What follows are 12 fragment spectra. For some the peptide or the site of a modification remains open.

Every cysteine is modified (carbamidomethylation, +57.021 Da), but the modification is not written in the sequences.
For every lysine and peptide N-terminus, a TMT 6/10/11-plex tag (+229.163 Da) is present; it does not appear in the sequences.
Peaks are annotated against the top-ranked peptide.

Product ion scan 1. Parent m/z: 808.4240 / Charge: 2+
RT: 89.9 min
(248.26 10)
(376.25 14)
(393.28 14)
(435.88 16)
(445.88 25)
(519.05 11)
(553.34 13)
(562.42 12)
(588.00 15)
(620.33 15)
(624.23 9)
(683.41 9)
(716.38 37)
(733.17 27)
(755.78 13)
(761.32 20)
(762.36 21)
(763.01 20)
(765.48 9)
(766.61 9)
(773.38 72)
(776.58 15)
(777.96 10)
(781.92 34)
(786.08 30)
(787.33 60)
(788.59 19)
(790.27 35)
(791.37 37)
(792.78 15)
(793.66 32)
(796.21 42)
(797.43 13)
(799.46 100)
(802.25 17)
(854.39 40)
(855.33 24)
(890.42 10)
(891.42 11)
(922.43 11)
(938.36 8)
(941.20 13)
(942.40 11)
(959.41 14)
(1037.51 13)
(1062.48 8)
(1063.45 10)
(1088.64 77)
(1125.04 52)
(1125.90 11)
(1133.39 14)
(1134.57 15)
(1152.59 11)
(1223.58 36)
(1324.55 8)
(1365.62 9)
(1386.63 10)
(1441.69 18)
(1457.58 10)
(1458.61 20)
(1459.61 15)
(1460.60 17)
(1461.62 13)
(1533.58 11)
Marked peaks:
- y7, 761.32
- y8, 890.42
- y8²⁺, 445.88
- y10, 1062.48
- b1, 393.28
- b2, 553.34
- b3, 624.23
- b5, 854.39
- b5 13C, 855.33
Best candidate: YCATESLSSLVR at M+1
Est. probability: 50%
Other possibilities: another sequence or form 50%

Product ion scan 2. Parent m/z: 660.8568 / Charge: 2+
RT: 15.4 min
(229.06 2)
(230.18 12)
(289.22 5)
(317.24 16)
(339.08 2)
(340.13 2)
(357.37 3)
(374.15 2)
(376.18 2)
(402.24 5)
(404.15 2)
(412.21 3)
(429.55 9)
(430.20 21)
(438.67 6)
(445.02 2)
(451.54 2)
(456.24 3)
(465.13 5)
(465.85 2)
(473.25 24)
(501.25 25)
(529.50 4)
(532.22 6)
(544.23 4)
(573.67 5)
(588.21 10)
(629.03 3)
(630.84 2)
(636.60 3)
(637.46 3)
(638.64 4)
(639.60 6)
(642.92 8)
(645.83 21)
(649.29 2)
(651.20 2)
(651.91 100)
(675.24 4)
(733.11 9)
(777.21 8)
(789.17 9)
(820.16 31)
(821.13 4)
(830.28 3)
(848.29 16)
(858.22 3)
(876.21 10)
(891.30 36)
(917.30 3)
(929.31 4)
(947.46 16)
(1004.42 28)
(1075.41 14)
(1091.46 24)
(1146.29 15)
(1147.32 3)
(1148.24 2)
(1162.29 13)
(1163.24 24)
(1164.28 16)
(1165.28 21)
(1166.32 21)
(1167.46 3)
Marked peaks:
- y3, 374.15
- y4, 445.02
- y5, 532.22
- y7, 733.11
- y8, 820.16
- y9, 891.30
- y10, 1004.42
- b1, 317.24
- b2, 430.20
- b3, 501.25
- b4, 588.21
- b5, 675.24
- b6, 789.17
- b7, 876.21
- b8, 947.46
- b9, 1075.41
- b10, 1146.29
- y2-NH3, 229.06
- b2-H2O, 412.21
- b7-H2O, 858.22
- b8-H2O, 929.31
- a1, 289.22
- a2, 402.24
- a3, 473.25
- a7, 848.29
- precursor-H2O²⁺, 651.91
- y8 13C, 821.13
- b10 13C, 1147.32
Best candidate: SLASSNSAQAR
Est. probability: 99%
Theoretical neutral mass: 1319.6996 Da

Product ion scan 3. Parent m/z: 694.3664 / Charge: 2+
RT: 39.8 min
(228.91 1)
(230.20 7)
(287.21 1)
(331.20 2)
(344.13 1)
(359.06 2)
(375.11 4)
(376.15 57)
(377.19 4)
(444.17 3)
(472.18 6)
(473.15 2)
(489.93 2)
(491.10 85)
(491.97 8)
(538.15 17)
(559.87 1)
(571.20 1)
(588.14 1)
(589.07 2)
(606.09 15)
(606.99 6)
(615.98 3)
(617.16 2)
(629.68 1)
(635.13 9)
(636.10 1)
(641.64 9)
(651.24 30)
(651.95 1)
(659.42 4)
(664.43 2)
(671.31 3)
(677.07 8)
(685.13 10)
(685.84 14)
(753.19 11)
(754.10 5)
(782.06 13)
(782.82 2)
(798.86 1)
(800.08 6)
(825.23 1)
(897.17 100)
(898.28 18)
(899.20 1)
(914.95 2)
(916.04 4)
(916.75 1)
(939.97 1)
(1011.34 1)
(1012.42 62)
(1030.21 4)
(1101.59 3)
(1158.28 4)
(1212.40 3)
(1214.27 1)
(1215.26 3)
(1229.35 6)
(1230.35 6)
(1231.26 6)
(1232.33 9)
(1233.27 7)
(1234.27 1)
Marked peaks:
- y1, 376.15
- y2, 491.10
- y3, 606.09
- y4, 753.19
- b3, 472.18
- b4, 635.13
- b5, 782.06
- b6, 897.17
- b7, 1012.42
- y3-NH3, 589.07
- a3, 444.17
- precursor-H2O²⁺, 685.13
- y2 13C, 491.97
- y3 13C, 606.99
- b4 13C, 636.10
- y4 13C, 754.10
- b6 13C, 898.28
Best candidate: GGQYFN[Deamidated]DK
Est. probability: 99%
Theoretical neutral mass: 1386.7185 Da

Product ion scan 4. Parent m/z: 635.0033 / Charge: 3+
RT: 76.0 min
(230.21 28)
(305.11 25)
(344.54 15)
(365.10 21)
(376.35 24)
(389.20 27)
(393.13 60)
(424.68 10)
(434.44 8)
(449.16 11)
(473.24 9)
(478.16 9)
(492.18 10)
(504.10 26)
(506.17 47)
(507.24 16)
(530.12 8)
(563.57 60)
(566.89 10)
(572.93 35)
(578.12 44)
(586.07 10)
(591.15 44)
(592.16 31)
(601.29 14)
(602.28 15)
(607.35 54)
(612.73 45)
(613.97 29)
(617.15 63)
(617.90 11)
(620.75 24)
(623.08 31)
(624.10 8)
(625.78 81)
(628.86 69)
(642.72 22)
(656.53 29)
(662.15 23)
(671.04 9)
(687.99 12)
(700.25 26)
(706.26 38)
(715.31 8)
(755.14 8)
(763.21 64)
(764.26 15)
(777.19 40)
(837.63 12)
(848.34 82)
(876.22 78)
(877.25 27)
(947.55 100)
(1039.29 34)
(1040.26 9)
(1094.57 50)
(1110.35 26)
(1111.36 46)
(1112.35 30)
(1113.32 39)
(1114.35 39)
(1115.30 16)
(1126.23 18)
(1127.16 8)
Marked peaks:
- y1, 376.35
- y3, 591.15
- y4, 777.19
- y4²⁺, 389.20
- y8²⁺, 617.15
- b6²⁺, 449.16
- b7²⁺, 506.17
- b8²⁺, 563.57
- b10²⁺, 700.25
- y6²⁺ or y2, 504.10
Best candidate: DPN[Deamidated]NLLNDWSQK
Est. probability: 35%
Other possibilities: DPNN[Deamidated]LLNDWSQK 25%; DPNNLLN[Deamidated]DWSQK 5%; another sequence or form 35%

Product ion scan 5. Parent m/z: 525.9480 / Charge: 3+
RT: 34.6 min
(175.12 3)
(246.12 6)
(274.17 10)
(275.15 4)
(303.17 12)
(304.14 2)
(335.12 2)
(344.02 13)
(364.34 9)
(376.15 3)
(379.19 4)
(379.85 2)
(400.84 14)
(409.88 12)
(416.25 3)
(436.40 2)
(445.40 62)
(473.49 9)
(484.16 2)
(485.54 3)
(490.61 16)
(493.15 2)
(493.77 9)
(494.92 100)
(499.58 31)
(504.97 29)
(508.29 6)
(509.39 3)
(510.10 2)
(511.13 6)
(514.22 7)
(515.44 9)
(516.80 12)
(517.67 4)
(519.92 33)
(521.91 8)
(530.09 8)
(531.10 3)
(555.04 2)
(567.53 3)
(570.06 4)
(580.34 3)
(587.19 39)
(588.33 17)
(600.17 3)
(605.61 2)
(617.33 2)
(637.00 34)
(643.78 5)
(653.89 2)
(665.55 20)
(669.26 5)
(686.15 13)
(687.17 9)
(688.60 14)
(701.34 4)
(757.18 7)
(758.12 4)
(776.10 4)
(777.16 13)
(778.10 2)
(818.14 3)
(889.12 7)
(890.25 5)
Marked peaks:
- y2, 246.12
- y3, 303.17
- y5, 530.09
- y6, 587.19
- y7, 686.15
- y8, 757.18
- y8²⁺, 379.19
- b1, 344.02
- b3, 600.17
- b6²⁺, 445.40
- b7²⁺, 494.92
- b10²⁺, 637.00
- b11²⁺, 665.55
- y5 13C, 531.10
- y6 13C, 588.33
- y8 13C, 758.12
Best candidate: NQQSMAVGNLGAR at M+1
Est. probability: 99%
Theoretical neutral mass: 1573.8198 Da

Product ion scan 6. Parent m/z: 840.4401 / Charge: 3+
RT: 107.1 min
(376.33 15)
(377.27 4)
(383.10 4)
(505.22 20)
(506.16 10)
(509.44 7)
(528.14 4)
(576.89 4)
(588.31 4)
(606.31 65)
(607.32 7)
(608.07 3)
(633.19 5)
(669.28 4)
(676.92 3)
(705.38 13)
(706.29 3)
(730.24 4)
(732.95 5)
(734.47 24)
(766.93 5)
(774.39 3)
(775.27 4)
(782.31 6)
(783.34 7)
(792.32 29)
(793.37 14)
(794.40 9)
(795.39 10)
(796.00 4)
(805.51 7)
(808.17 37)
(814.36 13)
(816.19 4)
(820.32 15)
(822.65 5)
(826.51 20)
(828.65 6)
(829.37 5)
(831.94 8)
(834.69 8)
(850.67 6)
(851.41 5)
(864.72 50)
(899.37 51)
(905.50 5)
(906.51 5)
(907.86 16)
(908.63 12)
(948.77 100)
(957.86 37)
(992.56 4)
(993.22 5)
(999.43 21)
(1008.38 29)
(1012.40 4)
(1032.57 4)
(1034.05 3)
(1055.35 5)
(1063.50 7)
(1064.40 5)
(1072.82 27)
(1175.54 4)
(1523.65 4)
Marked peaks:
- y1, 376.33
- y2, 505.22
- y3, 606.31
- y4, 705.38
- y5, 792.32
- y6, 905.50
- y11²⁺, 732.95
- b7, 1055.35
- b8²⁺, 576.89
- b9²⁺, 633.19
- b10²⁺, 676.92
- b11²⁺, 734.47
- b12²⁺, 808.17
- b13²⁺, 864.72
- b14²⁺, 907.86
- b15²⁺, 957.86
- b16²⁺, 1008.38
- b17²⁺, 1072.82
- y3-H2O, 588.31
- y5-H2O, 774.39
- b17-H2O²⁺, 1063.50
- b14-H2O²⁺ or b14-NH3²⁺, 899.37
- b15-H2O²⁺ or b15-NH3²⁺, 948.77
- b16-NH3²⁺ or b16-H2O²⁺, 999.43
- precursor-H2O³⁺, 834.69
- y1 13C, 377.27
- y4 13C, 706.29
- y5 13C, 793.37
Best candidate: Q[Ammonia-loss]FHETAEPISDFLSVTEK
Est. probability: 70%
Other possibilities: another sequence or form 30%

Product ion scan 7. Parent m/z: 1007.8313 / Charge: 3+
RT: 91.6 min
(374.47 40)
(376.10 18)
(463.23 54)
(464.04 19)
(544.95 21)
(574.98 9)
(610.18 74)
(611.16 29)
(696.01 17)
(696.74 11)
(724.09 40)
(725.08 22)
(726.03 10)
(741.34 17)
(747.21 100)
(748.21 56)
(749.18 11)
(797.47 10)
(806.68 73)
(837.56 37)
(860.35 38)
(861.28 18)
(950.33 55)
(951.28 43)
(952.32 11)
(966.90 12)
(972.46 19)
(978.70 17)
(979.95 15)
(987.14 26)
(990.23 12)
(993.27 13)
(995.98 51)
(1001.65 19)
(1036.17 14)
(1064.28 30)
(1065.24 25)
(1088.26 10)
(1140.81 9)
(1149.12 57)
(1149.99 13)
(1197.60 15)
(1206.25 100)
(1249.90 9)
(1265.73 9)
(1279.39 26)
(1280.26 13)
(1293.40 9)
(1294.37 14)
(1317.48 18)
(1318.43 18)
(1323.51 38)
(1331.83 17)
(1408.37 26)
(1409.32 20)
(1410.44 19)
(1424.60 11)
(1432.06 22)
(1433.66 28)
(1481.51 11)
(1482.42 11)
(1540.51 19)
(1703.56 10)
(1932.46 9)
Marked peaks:
- y1, 376.10
- y2, 463.23
- y3, 610.18
- y4, 747.21
- y4²⁺, 374.47
- y5, 860.35
- y7, 1088.26
- y7²⁺, 544.95
- y10, 1481.51
- y10²⁺, 741.34
- y11²⁺, 806.68
- y14²⁺, 978.70
- y15²⁺, 1036.17
- y17²⁺, 1149.12
- y19²⁺, 1249.90
- y20²⁺, 1331.83
- b4, 724.09
- b6, 950.33
- b7, 1064.28
- b9, 1293.40
- b10, 1408.37
- b14, 1932.46
- b14²⁺, 966.90
- b19²⁺, 1279.39
- b20²⁺, 1323.51
- b18²⁺ or y18²⁺, 1206.25
- precursor-H2O³⁺, 1001.65
- y2 13C, 464.04
- y3 13C, 611.16
- b4 13C, 725.08
- y4 13C, 748.21
- y5 13C, 861.28
- b7 13C, 1065.24
- b10 13C, 1409.32
- y10 13C, 1482.42
Best candidate: EYSDLLNTQDMYN[Deamidated]DDLIHFSK at M+1
Est. probability: 40%
Other possibilities: EYSDLLN[Deamidated]TQDMYNDDLIHFSK at M+1 30%; EYSDLLNTQ[Deamidated]DMYNDDLIHFSK at M+1 10%; EYSDLLNTQDMYNDDLIHFSK at M+2 10%

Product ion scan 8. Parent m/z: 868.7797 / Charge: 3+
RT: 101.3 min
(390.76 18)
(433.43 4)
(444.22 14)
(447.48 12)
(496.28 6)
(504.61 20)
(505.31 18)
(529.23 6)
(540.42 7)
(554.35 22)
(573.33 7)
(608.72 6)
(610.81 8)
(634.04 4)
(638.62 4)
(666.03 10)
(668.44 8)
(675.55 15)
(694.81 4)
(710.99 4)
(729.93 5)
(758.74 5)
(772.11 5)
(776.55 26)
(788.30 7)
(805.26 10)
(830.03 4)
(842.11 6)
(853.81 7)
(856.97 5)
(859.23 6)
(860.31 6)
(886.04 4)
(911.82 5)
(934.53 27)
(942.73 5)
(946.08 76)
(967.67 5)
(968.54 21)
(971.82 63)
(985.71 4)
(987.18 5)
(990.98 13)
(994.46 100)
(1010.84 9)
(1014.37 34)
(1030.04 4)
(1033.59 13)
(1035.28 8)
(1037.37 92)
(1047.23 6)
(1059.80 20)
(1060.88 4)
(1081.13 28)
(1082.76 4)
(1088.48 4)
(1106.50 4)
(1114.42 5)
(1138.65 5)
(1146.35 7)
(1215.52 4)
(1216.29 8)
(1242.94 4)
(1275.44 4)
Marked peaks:
- y5, 668.44
- y6, 805.26
- y7, 934.53
- y11²⁺, 694.81
- y20²⁺, 1081.13
- y21²⁺, 1138.65
- b2, 444.22
- b9, 1088.48
- b13²⁺, 729.93
- b19²⁺, 1106.50
- b18-H2O²⁺, 1033.59
Best candidate: VN[Deamidated]GTSVANDGALEVLEHFQAFR
Est. probability: 98%
Theoretical neutral mass: 2603.3183 Da

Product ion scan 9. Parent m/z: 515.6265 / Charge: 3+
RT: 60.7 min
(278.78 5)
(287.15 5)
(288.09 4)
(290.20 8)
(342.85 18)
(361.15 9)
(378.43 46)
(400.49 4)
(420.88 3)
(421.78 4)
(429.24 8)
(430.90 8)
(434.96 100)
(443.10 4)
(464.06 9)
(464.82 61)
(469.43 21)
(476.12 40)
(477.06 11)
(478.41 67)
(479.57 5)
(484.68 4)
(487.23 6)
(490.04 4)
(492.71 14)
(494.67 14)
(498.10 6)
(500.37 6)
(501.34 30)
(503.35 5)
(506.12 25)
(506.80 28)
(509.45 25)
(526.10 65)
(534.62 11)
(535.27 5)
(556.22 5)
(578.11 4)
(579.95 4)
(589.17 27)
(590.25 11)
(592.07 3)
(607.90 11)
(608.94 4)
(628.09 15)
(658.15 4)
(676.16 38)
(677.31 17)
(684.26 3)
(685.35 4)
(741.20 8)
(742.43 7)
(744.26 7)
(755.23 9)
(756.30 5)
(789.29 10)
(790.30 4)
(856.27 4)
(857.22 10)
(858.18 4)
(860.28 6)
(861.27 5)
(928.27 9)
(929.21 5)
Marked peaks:
- y3, 361.15
- y4, 476.12
- y5, 589.17
- y6, 676.16
- y7, 789.29
- y8, 860.28
- y9²⁺, 494.67
- b3, 443.10
- b4, 556.22
- b5, 684.26
- b5²⁺, 342.85
- b6, 755.23
- b6²⁺, 378.43
- b7²⁺, 434.96
- b8²⁺, 478.41
- b9²⁺, 534.62
- b11²⁺, 628.09
- b12²⁺, 685.35
- b8-H2O²⁺, 469.43
- precursor-H2O³⁺, 509.45
- y4 13C, 477.06
- y5 13C, 590.25
- y6 13C, 677.31
- b6 13C, 756.30
- y7 13C, 790.30
Best candidate: AAAIQAISLDADR at M+1
Est. probability: 99%
Theoretical neutral mass: 1542.8569 Da

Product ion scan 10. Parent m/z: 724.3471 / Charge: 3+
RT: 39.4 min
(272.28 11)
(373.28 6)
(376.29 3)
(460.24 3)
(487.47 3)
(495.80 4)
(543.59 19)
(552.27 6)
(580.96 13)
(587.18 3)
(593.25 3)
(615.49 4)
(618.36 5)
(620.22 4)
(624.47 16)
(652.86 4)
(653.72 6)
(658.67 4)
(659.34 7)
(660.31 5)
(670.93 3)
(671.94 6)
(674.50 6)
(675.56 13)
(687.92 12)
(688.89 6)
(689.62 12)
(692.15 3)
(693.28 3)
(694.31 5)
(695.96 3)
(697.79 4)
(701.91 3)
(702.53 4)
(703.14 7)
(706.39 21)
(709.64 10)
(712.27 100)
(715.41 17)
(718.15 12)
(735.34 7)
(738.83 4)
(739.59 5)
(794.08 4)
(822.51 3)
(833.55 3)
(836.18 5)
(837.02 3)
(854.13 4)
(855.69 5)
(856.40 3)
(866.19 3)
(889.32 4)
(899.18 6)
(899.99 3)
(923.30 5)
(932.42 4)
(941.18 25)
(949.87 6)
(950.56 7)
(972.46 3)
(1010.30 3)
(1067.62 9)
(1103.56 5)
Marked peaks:
- y2, 272.28
- y3, 373.28
- y4, 460.24
- y6, 735.34
- y10, 1067.62
- b5, 674.50
- b10²⁺, 580.96
- b11²⁺, 624.47
- b9-H2O²⁺, 543.59
- b13-H2O²⁺, 709.64
- b17-H2O²⁺, 941.18
- precursor-H2O³⁺, 718.15
Best candidate: AQSASSQTLGSSTDCSTPR at M+1
Est. probability: 90%
Theoretical neutral mass: 2169.0171 Da

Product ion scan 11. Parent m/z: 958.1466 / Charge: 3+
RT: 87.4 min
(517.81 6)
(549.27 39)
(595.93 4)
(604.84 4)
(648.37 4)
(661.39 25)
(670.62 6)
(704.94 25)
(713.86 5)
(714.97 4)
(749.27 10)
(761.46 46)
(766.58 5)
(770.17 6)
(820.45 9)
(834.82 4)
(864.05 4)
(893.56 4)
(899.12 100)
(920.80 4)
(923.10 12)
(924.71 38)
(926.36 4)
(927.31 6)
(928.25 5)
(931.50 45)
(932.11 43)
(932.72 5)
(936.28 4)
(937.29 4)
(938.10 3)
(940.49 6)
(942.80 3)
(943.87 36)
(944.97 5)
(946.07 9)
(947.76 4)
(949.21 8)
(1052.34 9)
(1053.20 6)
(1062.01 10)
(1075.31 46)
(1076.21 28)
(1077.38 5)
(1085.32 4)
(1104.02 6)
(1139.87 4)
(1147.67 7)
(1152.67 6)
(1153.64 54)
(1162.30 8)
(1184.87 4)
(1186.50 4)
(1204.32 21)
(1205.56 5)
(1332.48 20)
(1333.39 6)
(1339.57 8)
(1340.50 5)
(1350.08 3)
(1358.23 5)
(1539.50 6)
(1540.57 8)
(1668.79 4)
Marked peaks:
- y5, 549.27
- y6, 648.37
- y7, 749.27
- y8, 820.45
- y11, 1075.31
- y12, 1204.32
- y13, 1332.48
- b7, 1052.34
- b10, 1339.57
- b12, 1539.50
- b14²⁺, 899.12
- b18²⁺, 1062.01
- b20²⁺, 1162.30
- b12-H2O²⁺, 761.46
- b4 or b11-H2O²⁺, 704.94
- b7 13C, 1053.20
- y11 13C, 1076.21
- y13 13C, 1333.39
- b10 13C, 1340.50
Best candidate: SQMEFSISSLSIQEPSAATVTSDAR at M+1
Est. probability: 90%
Theoretical neutral mass: 2870.4171 Da

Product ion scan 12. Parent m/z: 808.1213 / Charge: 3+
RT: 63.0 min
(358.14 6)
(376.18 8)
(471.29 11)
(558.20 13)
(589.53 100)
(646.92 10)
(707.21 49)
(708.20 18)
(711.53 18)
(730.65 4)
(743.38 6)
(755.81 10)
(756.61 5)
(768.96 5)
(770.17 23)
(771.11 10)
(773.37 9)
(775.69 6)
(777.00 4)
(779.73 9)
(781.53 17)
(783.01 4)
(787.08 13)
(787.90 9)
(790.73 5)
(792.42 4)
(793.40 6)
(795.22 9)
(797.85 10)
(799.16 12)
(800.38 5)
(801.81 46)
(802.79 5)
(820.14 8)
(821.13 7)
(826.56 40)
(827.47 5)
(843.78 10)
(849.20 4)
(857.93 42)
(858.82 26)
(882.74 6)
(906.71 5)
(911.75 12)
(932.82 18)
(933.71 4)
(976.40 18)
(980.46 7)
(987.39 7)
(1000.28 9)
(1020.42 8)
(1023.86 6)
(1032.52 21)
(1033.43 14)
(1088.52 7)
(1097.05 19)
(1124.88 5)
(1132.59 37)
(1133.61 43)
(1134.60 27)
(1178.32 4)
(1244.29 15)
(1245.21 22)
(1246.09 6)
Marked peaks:
- y1, 376.18
- y4, 707.21
- y5, 820.14
- y7²⁺, 646.92
- y8²⁺, 711.53
- y9²⁺, 775.69
- y10²⁺, 826.56
- y12²⁺, 932.82
- y13²⁺, 976.40
- y14²⁺, 1032.52
- b2, 471.29
- b3, 558.20
- b5, 770.17
- b7, 1000.28
- b9, 1244.29
- b11²⁺, 857.93
- b10-H2O²⁺, 792.42
- y11³⁺ or y6²⁺, 589.53
- y4 13C, 708.20
- b5 13C, 771.11
Best candidate: QLSPDTEEDKLPFSK at M+1
Est. probability: 99%
Theoretical neutral mass: 2420.3407 Da

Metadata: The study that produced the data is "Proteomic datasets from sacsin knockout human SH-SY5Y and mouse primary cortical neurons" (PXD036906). Source organism: Mus musculus. Proteins were proteolysed with trypsin. Fragmented using CID. Fragment tolerance: 0.5 m/z.